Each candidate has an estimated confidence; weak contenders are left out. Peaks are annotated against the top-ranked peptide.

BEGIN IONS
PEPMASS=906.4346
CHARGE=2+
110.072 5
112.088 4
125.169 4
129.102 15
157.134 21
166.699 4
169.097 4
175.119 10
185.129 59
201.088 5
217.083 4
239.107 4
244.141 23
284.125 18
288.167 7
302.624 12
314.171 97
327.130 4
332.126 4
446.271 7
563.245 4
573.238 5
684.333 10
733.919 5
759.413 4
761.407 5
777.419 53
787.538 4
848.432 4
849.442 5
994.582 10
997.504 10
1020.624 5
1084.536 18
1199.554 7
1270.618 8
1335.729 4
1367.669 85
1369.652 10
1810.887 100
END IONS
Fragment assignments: b3 314.171; y13 1367.669; b2 185.129; y7 777.419; y2-H2O 244.141; a2 157.134; PAD internal 284.125; y10 1084.536; y1 175.119; y13++ 684.333; y9 997.504; y12 1270.618; y11 1199.554; y4 446.271; AE internal 201.088; y7-H2O 759.413; PA internal 169.097; AEM internal 332.126; imm R-NH3 112.088
Candidate: LAEMPADSGYPAYLASR
Assignment confidence: confident, 99%
Lower-ranked matches: none
Mods: none
Formula: C80H122N20O26S
Mass error: -0.7 ppm
Bonds covered: 10 of 16
From protein: V-type proton ATPase catalytic subunit A (LOC100842214, I1GVU2)
Position in protein: 366-382
Organism: Brachypodium distachyon
Observed mass: 1810.855 Da
Stretches of unproven order: L1-A2, G9-Y10, P11-Y13, L14-S16

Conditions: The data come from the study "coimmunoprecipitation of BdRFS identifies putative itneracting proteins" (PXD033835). organism=Brachypodium distachyon. The sample: material: leaf; health: healthy; extract: co-immunoprecipitation eluate, in-gel trypsin digest. The protease here was trypsin. Run on Q Exactive HF. Peaks come from MaxQuant's processed lists, in which most multiply charged fragments are given as 1+.